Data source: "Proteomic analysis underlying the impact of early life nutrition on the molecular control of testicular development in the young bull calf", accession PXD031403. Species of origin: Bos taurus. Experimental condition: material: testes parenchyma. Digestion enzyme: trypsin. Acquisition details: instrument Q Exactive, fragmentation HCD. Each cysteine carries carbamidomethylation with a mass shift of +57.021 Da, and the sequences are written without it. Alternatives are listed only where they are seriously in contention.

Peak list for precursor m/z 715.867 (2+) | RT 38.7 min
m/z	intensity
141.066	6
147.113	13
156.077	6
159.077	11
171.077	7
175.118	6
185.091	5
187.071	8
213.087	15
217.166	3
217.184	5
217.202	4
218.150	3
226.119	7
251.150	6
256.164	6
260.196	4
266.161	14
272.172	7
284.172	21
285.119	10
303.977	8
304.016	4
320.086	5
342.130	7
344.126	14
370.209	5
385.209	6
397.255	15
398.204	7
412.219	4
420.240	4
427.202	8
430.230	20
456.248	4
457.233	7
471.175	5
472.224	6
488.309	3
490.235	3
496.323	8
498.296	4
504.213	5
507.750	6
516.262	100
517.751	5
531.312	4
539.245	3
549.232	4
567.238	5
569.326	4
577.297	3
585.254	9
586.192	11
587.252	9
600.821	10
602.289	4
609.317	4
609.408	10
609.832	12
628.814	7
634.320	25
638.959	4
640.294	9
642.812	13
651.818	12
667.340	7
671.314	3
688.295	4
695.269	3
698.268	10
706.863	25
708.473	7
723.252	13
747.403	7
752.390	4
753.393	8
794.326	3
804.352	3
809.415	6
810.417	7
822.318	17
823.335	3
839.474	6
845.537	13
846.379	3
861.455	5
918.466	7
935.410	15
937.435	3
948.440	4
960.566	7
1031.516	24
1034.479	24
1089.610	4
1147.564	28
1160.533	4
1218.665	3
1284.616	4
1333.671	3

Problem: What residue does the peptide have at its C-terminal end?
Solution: Lysine (K).

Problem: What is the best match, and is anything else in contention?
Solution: PDEEDHVLVLHK
Conf.: confident
Not ruled out: none

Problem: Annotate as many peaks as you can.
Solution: y1 147.113 | y2 284.172 | y3 397.255 | y4 496.323 | y5 609.408 | y6 708.473 | y7 845.537 | y8 960.566 | y9 1089.610 | y10 1218.665 | y10^2 609.832 | y11 1333.671 | y11^2 667.340 | b2 213.087 | b3 342.130 | b4 471.175 | b5 586.192 | b6 723.252 | b7 822.318 | b8 935.410 | b9 1034.479 | b9^2 517.751 | b10 1147.564 | b11 1284.616 | b11^2 642.812 | y2-18 266.161 | y10-18^2 600.821 | a2 185.091 | a7 794.326 | prec-18^2 706.863

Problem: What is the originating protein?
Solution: Protein disulfide-isomerase (P4HB, P05307), residues 22 to 33.

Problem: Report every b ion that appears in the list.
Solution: b2, b3, b4, b5, b6, b7, b8, b9, b10 and b11.

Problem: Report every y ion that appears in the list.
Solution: y1, y2, y3, y4, y5, y6, y7, y8, y9, y10 and y11.